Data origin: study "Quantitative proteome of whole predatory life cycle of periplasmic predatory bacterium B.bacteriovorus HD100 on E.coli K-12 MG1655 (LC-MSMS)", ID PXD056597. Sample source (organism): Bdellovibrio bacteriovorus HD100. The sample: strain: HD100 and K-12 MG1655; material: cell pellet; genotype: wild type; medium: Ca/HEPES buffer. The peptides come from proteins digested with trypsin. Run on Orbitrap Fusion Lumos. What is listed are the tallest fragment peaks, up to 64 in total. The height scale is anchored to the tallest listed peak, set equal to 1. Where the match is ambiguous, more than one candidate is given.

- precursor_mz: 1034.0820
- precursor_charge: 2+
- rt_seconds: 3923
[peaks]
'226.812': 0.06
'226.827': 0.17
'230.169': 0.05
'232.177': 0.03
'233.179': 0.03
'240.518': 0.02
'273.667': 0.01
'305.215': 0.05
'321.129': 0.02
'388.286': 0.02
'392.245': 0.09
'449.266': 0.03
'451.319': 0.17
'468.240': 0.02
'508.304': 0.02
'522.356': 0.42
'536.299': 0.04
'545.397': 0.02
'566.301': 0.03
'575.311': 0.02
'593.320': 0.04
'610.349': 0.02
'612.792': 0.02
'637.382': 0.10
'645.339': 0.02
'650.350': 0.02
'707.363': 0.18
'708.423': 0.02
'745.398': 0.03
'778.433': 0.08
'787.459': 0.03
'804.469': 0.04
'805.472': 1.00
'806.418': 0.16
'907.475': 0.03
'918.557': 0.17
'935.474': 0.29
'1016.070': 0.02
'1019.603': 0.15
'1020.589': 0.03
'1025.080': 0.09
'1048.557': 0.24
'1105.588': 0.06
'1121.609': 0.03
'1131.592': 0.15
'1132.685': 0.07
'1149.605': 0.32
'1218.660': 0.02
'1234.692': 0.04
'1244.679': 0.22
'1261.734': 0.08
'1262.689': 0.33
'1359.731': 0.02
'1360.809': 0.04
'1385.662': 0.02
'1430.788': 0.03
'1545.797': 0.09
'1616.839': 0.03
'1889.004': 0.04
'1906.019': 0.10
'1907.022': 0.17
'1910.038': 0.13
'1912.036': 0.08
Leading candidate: (tmtpro)-SGSGNVELTLPADAK(tmtpro)
Certainty: 99%
Alternative assignments: none found
Formula: C77[13C]14H153N19[15N]4O30
Calculated monoisotopic mass: 2066.1505 Da
Precursor error: -0.5 ppm
Intensity explained: 75%
Source protein: Putative membrane protein (yvqG, Q6MHB4)
Location: 191-205
Observed mass: 2066.149 Da
Interpreted peaks: y1 = 451.319, y2 = 522.356, y3 = 637.382, y4 = 708.423, y5 = 805.472, y6 = 918.557, y7 = 1019.603, y8 = 1132.685, y9 = 1261.734, y10 = 1360.809, b1 = 392.245, b2 = 449.266, b3 = 536.299, b4 = 593.320, b5 = 707.363, b7 = 935.474, b8 = 1048.557, b9 = 1149.605, b10 = 1262.689, b11 = 1359.731, b12 = 1430.788, b13 = 1545.797, b14 = 1616.839, y5-H2O = 787.459, b4-H2O = 575.311, b9-H2O = 1131.592, b10-H2O = 1244.679, a3 = 508.304, a7 = 907.475, a9 = 1121.609, a10 = 1234.692, precursor-H2O^2 = 1025.080, intact tag = 305.215